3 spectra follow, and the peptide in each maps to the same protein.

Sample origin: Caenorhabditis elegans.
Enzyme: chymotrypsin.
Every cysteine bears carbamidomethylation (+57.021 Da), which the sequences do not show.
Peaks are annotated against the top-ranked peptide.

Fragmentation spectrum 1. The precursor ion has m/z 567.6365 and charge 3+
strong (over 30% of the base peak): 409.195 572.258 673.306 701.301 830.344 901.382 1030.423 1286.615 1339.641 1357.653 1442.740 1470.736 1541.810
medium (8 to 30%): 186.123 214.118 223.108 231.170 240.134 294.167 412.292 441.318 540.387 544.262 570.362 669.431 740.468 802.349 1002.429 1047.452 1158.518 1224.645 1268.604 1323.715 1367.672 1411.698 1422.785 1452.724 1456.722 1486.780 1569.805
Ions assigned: 231.170 [y2 +VL]; 294.167 [b2 +RH]; 409.195 [b3 +D]; 572.258 [b4 +Y]; 701.301 [b5 +E]; 830.344 [b6 +E]; 901.382 [b7 +A]; 1030.423 [b8 +E]; 1158.518 [b9 +K]; 1286.615 [b10 +K]; 1357.653 [b11 +A]; 1470.736 [b12 +I]; 1569.805 [b13 +V]; 1268.604 [b10-H2O]; 1339.641 [b11-H2O]; 1452.724 [b12-H2O]; 544.262 [a4]; 673.306 [a5]; 802.349 [a6]; 1002.429 [a8]; 1442.740 [a12]; 1541.810 [a13]; 412.292 [int. KAIV]; 441.318 [int. KKAI]
Proposed peptide: RHDYEEAEKKAIVL - very strong

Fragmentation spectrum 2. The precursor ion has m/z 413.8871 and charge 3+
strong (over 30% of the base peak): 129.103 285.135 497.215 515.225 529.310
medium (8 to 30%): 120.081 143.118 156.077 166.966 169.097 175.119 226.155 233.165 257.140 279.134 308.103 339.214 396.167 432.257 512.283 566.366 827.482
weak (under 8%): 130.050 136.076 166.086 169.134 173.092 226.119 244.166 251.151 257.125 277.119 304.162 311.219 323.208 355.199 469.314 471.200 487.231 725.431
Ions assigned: 175.119 [y1 +R]; 304.162 [y2 +E]; 432.257 [y3 +K]; 529.310 [y4 +P]; 725.431 [y6 +PV]; 285.135 [b2 +HF]; 515.225 [b4 +ET]; 512.283 [y4-NH3]; 396.167 [b3-H2O]; 497.215 [b4-H2O]; 257.140 [a2]; 487.231 [a4]; 226.155 [int. PK]; 277.119 [int. FE]; 355.199 [int. PKE]; 120.081 [imm. F]
Proposed peptide: HFETPVPKER - very strong

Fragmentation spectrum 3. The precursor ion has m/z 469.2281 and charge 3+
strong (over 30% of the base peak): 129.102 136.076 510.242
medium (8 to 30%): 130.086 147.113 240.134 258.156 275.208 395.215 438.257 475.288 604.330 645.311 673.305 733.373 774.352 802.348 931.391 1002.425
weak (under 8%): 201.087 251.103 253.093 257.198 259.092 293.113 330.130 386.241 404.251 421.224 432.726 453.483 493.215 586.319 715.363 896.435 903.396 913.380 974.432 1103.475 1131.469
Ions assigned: 147.113 [y1 +K]; 275.208 [y2 +K]; 404.251 [y3 +E]; 475.288 [y4 +A]; 604.330 [y5 +E]; 733.373 [y6 +E]; 896.435 [y7 +Y]; 258.156 [b2 +TR]; 395.215 [b3 +H]; 510.242 [b4 +D]; 673.305 [b5 +Y]; 802.348 [b6 +E]; 931.391 [b7 +E]; 1002.425 [b8 +A]; 1131.469 [b9 +E]; 129.102 [y1-H2O]; 130.086 [y1-NH3]; 257.198 [y2-H2O]; 386.241 [y3-H2O]; 586.319 [y5-H2O]; 715.363 [y6-H2O]; 493.215 [b4-NH3]; 913.380 [b7-H2O]; 645.311 [a5]; 774.352 [a6]; 903.396 [a7]; 974.432 [a8]; 1103.475 [a9]; 201.087 [int. EA]; 253.093 [int. HD]; 259.092 [int. EE]; 293.113 [int. YE]; 330.130 [int. EEA]; 136.076 [imm. Y]
Proposed peptide: TRHDYEEAEKK - very strong

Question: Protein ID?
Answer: Ribosomal RNA processing protein 1 homolog (rrp-1, Q18674).

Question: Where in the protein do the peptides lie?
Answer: HFETPVPKER (285-294), TRHDYEEAEKK (296-306), RHDYEEAEKKAIVL (297-310).

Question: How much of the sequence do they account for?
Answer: covered=25; length=397 residues; coverage=6%